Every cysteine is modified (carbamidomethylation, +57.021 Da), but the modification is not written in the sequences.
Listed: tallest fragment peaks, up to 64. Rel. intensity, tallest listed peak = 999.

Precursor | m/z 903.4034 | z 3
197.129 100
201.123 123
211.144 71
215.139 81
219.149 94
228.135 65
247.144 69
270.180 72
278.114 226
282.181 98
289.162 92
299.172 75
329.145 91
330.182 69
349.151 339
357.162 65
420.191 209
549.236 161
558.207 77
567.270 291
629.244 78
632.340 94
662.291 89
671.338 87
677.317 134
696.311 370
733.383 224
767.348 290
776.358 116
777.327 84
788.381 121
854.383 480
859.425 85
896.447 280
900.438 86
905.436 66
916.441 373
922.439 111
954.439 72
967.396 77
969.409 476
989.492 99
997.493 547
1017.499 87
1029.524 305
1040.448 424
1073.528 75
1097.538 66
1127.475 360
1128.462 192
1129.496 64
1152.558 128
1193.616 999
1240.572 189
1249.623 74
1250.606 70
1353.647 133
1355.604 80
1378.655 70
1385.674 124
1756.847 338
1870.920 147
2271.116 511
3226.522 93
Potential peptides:
* AVVGAGSFWNYNSDLSADSAEFNMR, probability 0.99
PTMs: none | Formula: C118H170N32O40S | Theoretical neutral mass: 2707.1973 Da | Mass error: -3.3 ppm | Cleavages seen: 12 of 24 | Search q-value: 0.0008 | Protein: Beta-hexosaminidase (NEMVEDRAFT_v1g248668, A7T3N0) | Residues: 467-491 | Species: Nematostella vectensis | Observed mass: 2707.188 Da | Residues the ladder does not order: A1-V3, G4-N10, N12-S13, F22-R25
Explained peaks:
228.135 → int. VGA
270.180 → b3
567.270 → y4
696.311 → y5
767.348 → y6
854.383 → y7
969.409 → y8
989.492 → b10
1040.448 → y9
1127.475 → y10
1152.558 → b11
1240.572 → y11
1353.647 → b13
1355.604 → y12

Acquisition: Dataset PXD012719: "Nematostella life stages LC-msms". The sample was obtained from Nematostella vectensis. The sample was digested using trypsin. MS/MS acquired on Q Exactive. Fragments with a clear isotope pattern were recalculated as singly charged ions.